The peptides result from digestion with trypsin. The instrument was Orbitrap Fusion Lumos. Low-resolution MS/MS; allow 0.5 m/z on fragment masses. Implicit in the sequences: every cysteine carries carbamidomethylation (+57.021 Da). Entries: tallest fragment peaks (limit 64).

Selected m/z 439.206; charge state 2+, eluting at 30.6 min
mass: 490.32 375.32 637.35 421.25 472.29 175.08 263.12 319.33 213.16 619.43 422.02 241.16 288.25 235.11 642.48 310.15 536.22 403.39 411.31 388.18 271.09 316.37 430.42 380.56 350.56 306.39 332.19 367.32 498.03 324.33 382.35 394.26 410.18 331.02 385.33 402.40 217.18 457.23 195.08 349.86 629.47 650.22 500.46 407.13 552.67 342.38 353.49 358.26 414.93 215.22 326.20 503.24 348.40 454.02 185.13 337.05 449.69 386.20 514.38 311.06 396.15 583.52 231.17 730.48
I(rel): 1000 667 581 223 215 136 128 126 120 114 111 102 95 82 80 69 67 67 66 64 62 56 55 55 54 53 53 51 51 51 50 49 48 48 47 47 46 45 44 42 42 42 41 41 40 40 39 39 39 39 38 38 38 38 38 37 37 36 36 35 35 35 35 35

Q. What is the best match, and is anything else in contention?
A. (pyro)-QEFDSIR (confident, 99%)

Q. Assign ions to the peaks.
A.
* 175.08 = y1
* 213.16 = a2
* 241.16 = b2
* 288.25 = y2
* 319.33 = y5 2+
* 358.26 = y3-NH3
* 375.32 = y3
* 388.18 = b3
* 472.29 = y4-H2O
* 490.32 = y4
* 503.24 = b4
* 619.43 = y5-H2O
* 637.35 = y5

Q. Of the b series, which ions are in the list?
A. b2, b3 and b4.

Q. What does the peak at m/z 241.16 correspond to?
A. What appears at m/z 241.16 is b2, namely the first 2 residues (QE), charge 1+.

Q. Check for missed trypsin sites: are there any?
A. Zero missed sites.